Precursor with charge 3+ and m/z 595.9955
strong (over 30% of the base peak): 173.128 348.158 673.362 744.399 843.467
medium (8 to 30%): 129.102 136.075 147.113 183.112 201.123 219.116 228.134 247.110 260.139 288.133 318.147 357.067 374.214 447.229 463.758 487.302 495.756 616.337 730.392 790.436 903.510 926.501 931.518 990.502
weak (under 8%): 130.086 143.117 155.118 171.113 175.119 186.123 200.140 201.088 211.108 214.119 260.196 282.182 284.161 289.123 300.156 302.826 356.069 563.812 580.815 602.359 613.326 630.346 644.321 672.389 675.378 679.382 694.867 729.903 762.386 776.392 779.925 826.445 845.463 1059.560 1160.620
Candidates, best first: {"LNVAEVTQSEIAQKQK": 0.90}
Modifications: none
Chemical formula: C76H132N22O27
Calculated mass: 1784.9632 Da
Precursor error: +0.8 ppm
Bonds covered: 9 of 15
Matched peaks: 228.134 = b2, 129.102 = y1-H2O, 730.392 = y13(2+), 931.518 = y8, 147.113 = y1, 1160.620 = y10, 130.086 = y1-NH3, 200.140 = a2, 602.359 = y5, 779.925 = y14(2+), 211.108 = b2-NH3, 630.346 = y11(2+), 580.815 = y10(2+), 694.867 = y12(2+), 1059.560 = y9
Further peaks fit a co-eluting peptide: SIM[Oxidation]VAGELGAAR (2+), giving 175.119 = y1, 201.123 = b2, 348.158 = b3, 374.214 = y4, 447.229 = b4, 616.337 = y6, 673.362 = y7, 744.399 = y8, 843.467 = y9, 990.502 = y10

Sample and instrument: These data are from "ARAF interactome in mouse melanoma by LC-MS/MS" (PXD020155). Sampled organism(s): Mus musculus. Sample conditions: strain: NRAS-mutated mouse melanoma cells; material: cultured melanoma cells; medium: HAM F-12 with 10% fetal bovine serum; extract: anti-ARAF immunoprecipitation, on-bead tryptic digest. The peptides come from proteins digested with trypsin. Instrument: Q Exactive HF-X (fragmentation by HCD).